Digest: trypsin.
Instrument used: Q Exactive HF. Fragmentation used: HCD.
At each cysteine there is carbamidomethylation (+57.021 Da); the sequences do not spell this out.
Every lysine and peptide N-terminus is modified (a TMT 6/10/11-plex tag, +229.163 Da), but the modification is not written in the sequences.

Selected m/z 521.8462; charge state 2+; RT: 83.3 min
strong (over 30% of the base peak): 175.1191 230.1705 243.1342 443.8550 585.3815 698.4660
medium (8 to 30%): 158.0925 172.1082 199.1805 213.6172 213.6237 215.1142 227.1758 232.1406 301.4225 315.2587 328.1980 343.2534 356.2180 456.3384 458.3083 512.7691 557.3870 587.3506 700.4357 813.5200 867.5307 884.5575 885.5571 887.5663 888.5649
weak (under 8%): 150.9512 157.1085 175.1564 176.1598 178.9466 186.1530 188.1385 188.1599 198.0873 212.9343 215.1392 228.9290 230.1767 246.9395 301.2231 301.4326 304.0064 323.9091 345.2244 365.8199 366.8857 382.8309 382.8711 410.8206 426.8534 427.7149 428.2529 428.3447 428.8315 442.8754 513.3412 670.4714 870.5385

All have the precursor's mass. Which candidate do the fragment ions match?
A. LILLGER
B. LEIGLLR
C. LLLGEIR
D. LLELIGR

It is D, LLELIGR.

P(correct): 0.99
Peak labels:
mz,ion
585.38,b3+
230.17,intact tag
175.12,y1+
698.47,b4+
243.13,LE internal
458.31,y4+
158.09,y1-NH3+
356.22,LEL internal
456.34,b2+
215.11,y2-NH3+
315.26,a1+
343.25,b1+
557.39,a3+
700.44,y6+
199.18,LI-CO internal
232.14,y2+
227.18,LI internal
587.35,y5+
328.20,y3-NH3+
670.47,a4+
215.14,LE-CO internal
157.11,y1-H2O+
345.22,y3+
428.34,a2+